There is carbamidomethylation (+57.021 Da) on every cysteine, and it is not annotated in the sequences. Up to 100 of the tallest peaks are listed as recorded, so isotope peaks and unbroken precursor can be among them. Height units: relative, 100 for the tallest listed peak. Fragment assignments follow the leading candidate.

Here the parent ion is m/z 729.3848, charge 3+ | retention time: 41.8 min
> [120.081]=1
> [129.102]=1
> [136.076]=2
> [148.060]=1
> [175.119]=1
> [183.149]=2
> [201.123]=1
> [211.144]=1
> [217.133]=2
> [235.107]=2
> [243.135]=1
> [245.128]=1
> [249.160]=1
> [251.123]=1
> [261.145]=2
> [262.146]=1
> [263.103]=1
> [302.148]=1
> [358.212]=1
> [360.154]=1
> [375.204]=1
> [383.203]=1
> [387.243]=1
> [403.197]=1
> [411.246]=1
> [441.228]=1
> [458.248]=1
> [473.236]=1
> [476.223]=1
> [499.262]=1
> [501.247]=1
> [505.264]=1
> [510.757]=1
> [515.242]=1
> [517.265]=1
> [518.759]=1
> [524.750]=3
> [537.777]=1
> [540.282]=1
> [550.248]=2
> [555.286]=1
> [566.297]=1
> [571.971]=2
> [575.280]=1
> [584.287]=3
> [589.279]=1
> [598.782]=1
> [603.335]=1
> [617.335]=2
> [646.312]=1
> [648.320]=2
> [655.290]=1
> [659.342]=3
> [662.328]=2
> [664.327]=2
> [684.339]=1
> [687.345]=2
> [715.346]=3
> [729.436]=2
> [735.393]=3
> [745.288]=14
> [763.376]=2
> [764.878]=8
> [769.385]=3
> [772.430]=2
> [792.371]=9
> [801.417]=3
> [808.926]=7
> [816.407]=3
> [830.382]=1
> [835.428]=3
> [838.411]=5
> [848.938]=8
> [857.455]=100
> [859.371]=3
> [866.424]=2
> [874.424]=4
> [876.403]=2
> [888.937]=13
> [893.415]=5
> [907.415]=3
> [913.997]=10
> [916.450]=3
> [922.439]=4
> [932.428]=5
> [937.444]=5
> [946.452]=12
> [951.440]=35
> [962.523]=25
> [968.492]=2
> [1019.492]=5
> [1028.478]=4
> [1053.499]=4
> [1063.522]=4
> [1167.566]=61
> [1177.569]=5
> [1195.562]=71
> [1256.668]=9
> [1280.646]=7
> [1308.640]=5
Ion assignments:
175.119 y1
617.335 y5
1256.668 y11
735.393 y13++
808.926 y14++
857.455 y15++
913.997 y16++
962.523 y17++
263.103 b2
360.154 b3
473.236 b4
848.938 y15-NH3++
505.264 b9-H2O++
235.107 a2
302.148 internal PFG
358.212 internal FPL
458.248 internal PFGR
120.081 immonium F
Interpretation: DFPLPFGRPLTAQESQVQR
ID confidence: 0.90
Could also be: none in contention
Modified residues: none
Monoisotopic mass: 2185.1280 Da
Error: +2.1 ppm
Share of listed intensity explained: 32%
Cleavages seen: 8 of 18

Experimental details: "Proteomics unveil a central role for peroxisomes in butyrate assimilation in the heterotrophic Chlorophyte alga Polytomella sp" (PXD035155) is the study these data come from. The biological source of the sample is Polytomella sp. SAG 198.80. Sample conditions: strain: SAG 198.80; material: cells; medium: HBP medium with butyrate (1 gC/L); time: exponential growth phase. Digested with trypsin. Note that the instrument was Q Exactive HF.